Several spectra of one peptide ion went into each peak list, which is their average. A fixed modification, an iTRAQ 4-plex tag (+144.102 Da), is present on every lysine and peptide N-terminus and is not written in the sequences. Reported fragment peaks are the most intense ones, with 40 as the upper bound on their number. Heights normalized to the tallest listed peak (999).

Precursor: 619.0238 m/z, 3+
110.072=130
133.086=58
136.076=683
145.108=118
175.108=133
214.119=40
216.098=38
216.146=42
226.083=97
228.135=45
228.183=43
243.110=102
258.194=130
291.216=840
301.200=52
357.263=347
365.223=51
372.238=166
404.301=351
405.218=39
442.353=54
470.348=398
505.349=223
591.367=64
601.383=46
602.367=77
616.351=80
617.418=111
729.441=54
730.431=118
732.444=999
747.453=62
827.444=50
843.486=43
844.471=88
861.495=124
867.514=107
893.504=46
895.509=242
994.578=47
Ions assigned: Y immonium = 136.08, tag ion = 145.11, internal-VN = 214.12, internal-NT = 216.10, internal-NQ = 243.11, b1 = 258.19, y1 = 291.22, b2 = 357.26, y5-H2O²⁺ = 365.22, y2 = 404.30, a3 = 442.35, b3 = 470.35, y3 = 505.35, y4-H2O = 601.38, y4-NH3 = 602.37, b4 = 617.42, y5-H2O = 729.44, y5-NH3 = 730.43, b5 = 732.44, y5 = 747.45, y6-H2O = 843.49, y6-NH3 = 844.47, y6 = 861.50, a6 = 867.51, b6 = 895.51, b7 = 994.58
Best hit: LVIFDYVNQNTIK
Confidence in the match: very strong
PTMs: only the fixed ones; Bond coverage: 11 of 12; Order not fixed by the main ion series: Q9-N10

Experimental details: The sample was obtained from Plasmodium falciparum. The spectra were recorded with HCD fragmentation.